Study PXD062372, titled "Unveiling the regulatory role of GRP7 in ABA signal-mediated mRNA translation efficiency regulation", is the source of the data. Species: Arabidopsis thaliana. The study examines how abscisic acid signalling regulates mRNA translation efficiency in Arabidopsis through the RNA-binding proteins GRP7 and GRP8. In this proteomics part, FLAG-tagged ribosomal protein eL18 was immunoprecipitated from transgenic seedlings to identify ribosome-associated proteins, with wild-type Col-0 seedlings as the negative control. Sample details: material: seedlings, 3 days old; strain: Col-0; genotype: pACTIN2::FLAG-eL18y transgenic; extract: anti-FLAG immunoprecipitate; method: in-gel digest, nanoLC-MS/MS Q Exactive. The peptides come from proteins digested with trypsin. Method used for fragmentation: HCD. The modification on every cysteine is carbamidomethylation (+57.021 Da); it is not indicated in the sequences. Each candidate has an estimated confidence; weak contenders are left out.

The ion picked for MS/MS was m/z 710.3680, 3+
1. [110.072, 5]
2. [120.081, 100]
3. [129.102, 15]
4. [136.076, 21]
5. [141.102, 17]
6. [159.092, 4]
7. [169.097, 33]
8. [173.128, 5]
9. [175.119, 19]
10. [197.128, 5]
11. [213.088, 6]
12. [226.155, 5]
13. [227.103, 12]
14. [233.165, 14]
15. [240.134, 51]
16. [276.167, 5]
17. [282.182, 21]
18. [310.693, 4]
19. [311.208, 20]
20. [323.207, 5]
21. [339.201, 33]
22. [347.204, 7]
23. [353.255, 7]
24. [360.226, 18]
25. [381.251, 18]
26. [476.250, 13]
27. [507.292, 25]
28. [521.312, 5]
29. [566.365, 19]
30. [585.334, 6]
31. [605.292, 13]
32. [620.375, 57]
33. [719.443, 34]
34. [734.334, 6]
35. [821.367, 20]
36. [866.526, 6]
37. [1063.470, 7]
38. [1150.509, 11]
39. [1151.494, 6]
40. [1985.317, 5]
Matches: {"PAAVPAIVFLSGGQSEEEATR": "99%"}
Modifications: none
Precursor error: +1.0 ppm
Matched intensity: 79%
Bonds covered: 16 of 20
Measured neutral mass: 2128.082 Da
Cleavage: one end was not made by the enzyme
Order not fixed by the main ion series: P1-A2, P5-A6, G12-Q14
Fragment matches:
mz,ion
175.12,y1 +R
276.17,y2 +T
347.20,y3 +A
476.25,y4 +E
605.29,y5 +E
734.33,y6 +E
821.37,y7 +S
1063.47,y10 +GGQ
1150.51,y11 +S
169.10,b2 +PA
240.13,b3 +A
339.20,b4 +V
507.29,b6 +PA
620.38,b7 +I
719.44,b8 +V
866.53,b9 +F
141.10,a2
311.21,a4
197.13,internal VP
282.18,internal PAI
360.23,internal IVF
381.25,internal VPAI
120.08,imm(F)